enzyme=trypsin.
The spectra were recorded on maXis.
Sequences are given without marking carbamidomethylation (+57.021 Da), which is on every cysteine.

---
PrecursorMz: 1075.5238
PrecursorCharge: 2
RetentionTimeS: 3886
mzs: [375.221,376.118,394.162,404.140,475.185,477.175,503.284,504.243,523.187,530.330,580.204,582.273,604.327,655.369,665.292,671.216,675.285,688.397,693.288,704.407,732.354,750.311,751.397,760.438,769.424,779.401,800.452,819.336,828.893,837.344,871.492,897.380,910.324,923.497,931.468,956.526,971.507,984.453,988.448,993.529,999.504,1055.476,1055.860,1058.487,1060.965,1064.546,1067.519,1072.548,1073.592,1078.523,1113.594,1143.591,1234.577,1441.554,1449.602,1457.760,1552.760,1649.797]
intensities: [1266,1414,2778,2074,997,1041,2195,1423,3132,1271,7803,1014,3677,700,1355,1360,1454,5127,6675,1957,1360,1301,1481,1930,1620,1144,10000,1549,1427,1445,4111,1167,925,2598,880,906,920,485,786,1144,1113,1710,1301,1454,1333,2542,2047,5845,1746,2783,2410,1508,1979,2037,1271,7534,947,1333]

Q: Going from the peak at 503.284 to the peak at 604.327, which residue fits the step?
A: It works out to 101.043, which fits threonine (T) (residue mass 101.048).

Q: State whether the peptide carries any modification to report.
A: Yes. What should be reported: acetylation on the N-terminus and oxidation on M1.

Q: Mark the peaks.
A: 800.452 y7, 580.204 b5, 1457.760 y14, 693.288 b6, 871.492 y8, 604.327 y5, 523.187 b4, 923.497 y18(2+), 1113.594 y10, 503.284 y4, 819.336 b8-H2O, 675.285 b6-H2O, 837.344 b8, 376.118 b3, 665.292 a6, 750.311 b7, 375.221 y3

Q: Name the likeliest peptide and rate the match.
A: [+42.0106]-M[+15.9949]DAFGIGSSLNQAPVTQDLK, 99%